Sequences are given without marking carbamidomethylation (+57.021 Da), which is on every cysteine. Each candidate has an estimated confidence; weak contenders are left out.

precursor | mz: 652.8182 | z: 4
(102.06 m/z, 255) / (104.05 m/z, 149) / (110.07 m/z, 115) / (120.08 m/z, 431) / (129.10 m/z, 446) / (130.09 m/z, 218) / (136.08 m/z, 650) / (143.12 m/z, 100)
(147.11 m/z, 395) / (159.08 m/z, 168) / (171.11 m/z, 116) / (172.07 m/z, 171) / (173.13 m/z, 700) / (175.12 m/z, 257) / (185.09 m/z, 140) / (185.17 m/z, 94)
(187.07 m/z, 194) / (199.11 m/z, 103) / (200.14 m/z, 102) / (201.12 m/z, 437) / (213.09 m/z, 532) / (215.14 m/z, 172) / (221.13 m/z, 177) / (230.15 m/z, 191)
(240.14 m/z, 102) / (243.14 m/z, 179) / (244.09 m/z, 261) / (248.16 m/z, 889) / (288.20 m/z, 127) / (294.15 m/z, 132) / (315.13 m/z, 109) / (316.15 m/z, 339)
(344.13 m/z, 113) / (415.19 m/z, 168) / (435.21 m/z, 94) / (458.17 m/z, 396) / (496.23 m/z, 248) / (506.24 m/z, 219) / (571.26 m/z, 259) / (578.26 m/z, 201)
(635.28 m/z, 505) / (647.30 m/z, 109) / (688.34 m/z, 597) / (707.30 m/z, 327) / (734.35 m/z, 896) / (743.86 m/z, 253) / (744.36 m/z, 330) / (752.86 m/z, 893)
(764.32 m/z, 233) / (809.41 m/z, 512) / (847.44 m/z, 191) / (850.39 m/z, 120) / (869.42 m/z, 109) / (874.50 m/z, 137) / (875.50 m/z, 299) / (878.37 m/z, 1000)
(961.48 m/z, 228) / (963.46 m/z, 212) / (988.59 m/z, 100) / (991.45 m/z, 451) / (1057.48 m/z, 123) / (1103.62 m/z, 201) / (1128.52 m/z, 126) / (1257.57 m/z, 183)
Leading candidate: REEYEGNLLEAGLELERDEDTK, strong
Modifications: none
Monoisotopic mass: 2607.2300 Da
Precursor mass error: +5.2 ppm
Explained intensity: 52%
Species: Homo sapiens
Observed mass: 2607.244 Da
Peaks accounted for:
* 147.11 = y1
* 248.16 = y2
* 688.34 = y12^2
* 752.86 = y13^2
* 809.41 = y14^2
* 415.19 = b3
* 578.26 = b4
* 707.30 = b5
* 764.32 = b6
* 878.37 = b7
* 991.45 = b8
* 496.23 = b8^2
* 129.10 = y1-H2O
* 130.09 = y1-NH3
* 230.15 = y2-H2O
* 743.86 = y13-H2O^2
* 744.36 = y13-NH3^2
* 963.46 = a8
* 143.12 = internal-GL-CO
* 159.08 = internal-EG-CO
* 171.11 = internal-GL
* 172.07 = internal-GN
* 187.07 = internal-EG
* 215.14 = internal-LE-CO
* 243.14 = internal-LE
* 102.06 = imm. E
* 136.08 = imm. Y

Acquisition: The sample was sourced from Homo sapiens. Sample details: method: Q Exactive, LC-MS/MS. Proteins were digested with trypsin. The fragments were produced by HCD.